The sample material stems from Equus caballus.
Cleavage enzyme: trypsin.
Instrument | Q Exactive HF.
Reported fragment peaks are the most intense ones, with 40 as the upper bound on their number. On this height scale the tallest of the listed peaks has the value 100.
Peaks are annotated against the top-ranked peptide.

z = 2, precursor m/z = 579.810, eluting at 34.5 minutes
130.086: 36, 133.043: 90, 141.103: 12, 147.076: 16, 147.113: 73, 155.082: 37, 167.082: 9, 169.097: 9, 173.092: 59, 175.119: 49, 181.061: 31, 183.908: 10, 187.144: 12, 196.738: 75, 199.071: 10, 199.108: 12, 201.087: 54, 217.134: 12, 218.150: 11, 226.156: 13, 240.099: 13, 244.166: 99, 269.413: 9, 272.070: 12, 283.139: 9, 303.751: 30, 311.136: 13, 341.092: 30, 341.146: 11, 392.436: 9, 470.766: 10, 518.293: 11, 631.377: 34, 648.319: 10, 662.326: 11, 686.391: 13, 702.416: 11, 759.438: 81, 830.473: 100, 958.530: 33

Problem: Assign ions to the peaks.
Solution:
m/z 173.092: a(2)
m/z 175.119: y(1)
m/z 201.087: b(2)
m/z 311.136: b(3)-H2O
m/z 470.766: y(9)-H2O²⁺
m/z 518.293: y(4)
m/z 631.377: y(5)
m/z 702.416: y(6)
m/z 759.438: y(7)
m/z 830.473: y(8)
m/z 958.530: y(9)

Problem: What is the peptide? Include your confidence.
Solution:
#1 AEQAGALETLR (0.99)

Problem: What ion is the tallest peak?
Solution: Peak at m/z 830.473, assigned y(8): the last 8 residues (AGALETLR), charge 1+.

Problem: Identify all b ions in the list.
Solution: b2.

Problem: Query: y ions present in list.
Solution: y1, y4, y5, y6, y7, y8 and y9.

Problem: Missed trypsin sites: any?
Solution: Missed sites: 0.